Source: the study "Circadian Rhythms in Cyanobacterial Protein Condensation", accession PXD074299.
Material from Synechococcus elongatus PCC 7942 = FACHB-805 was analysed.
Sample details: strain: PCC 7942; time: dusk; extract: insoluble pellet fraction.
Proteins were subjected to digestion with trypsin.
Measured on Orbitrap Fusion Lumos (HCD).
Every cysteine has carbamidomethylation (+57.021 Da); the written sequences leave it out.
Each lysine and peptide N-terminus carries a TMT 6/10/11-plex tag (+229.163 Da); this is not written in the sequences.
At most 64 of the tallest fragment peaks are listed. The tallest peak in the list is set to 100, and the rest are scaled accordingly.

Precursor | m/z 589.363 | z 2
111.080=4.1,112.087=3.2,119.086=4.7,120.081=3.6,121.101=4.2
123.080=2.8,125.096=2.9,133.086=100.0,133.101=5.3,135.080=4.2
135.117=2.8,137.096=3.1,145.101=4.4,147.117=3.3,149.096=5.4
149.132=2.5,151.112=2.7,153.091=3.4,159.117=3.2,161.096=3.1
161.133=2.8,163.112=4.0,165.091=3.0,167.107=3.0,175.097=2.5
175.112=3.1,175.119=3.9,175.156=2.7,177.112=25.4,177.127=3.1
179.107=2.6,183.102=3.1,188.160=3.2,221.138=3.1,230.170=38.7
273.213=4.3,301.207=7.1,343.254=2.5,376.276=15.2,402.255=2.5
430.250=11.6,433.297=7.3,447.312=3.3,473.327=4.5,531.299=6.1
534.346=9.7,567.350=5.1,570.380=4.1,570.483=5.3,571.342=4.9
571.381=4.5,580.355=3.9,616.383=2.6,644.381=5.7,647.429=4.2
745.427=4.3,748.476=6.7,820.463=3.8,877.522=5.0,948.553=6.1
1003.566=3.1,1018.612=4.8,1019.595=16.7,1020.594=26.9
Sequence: AETLTGK 99%
Chemical formula: C46[13C]8H94N10[15N]2O16
Calculated mass: 1176.7120 Da
Cleavages seen: 6 of 6
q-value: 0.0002
Measured neutral mass: 1176.711 Da
Peak assignments: 376.28: y1+ +K, 433.30: y2+ +G, 534.35: y3+ +T, 647.43: y4+ +L, 748.48: y5+ +T, 877.52: y6+ +E, 301.21: b1+ +A, 430.25: b2+ +E, 531.30: b3+ +T, 644.38: b4+ +L, 745.43: b5+ +T, 273.21: a1+, 402.26: a2+, 616.38: a4+, 580.36: precursor-H2O++, 230.17: whole tag